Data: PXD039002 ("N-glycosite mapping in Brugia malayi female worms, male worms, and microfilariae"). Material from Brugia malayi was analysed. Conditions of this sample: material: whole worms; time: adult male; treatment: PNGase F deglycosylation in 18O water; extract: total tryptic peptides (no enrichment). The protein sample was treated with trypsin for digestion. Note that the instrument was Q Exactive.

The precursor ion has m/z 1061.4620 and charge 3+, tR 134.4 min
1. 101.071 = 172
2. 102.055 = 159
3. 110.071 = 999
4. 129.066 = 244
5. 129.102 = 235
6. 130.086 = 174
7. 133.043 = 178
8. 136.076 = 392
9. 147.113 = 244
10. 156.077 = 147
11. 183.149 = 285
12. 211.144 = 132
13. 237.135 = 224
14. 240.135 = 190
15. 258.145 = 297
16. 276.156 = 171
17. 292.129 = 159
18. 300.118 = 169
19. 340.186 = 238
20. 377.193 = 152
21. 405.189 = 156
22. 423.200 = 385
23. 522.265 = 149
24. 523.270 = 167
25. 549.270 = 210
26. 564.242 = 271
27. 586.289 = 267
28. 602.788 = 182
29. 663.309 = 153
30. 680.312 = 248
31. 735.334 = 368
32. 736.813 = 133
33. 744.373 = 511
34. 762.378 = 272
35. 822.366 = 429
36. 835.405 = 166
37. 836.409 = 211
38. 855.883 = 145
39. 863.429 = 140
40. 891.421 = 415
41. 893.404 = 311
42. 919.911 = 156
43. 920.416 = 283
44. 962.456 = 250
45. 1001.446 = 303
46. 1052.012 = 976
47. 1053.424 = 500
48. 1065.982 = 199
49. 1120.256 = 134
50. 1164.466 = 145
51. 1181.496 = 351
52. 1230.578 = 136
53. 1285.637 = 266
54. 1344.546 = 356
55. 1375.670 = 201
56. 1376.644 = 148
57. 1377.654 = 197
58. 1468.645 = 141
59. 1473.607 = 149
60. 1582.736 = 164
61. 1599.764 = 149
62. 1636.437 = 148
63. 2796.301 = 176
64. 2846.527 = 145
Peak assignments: 147.113 [y1 +K]; 276.156 [y2 +E]; 549.270 [y4 +C[Carbamidomethyl]I]; 735.334 [y6 +GE]; 822.366 [y7 +S]; 893.404 [y8 +A]; 1053.424 [y9 +C[Carbamidomethyl]]; 1181.496 [y10 +Q]; 1344.546 [y11 +Y]; 736.813 [y12^2 +Q]; 564.242 [b4]; 663.309 [b5 +V]; 762.378 [b6 +V]; 891.421 [b7 +E]; 962.456 [b8 +A]; 1468.645 [b13]; 855.883 [b15^2 +IE]; 919.911 [b16^2 +Q]; 1001.446 [b17^2 +Y]; 129.102 [y1-18]; 130.086 [y1-17]; 258.145 [y2-18]; 1164.466 [y10-17]; 744.373 [b6-18]; 102.055 [a1]; 863.429 [a7]; 129.066 [internal AG]; 292.129 [internal QY]; 101.071 [immonium Q]; 133.043 [immonium C(cam)]; 136.076 [immonium Y]; 920.416 [b16^2 iso1]
Match: ERYDVVEAGTTC[Carbamidomethyl]SIEQYQC[Carbamidomethyl]ASGEC[Carbamidomethyl]IEK
Reliability: near certain, 99%
Next best: none
Modifications: carbamidomethylation on C12, carbamidomethylation on C19 and carbamidomethylation on C24
Formula: C130H204N36O51S3
Calculated monoisotopic mass: 3181.3638 Da
Precursor error: +0.1 ppm
Explained intensity: 52%
Backbone bonds with an ion: 16 of 26
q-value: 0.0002
Observed mass: 3181.364 Da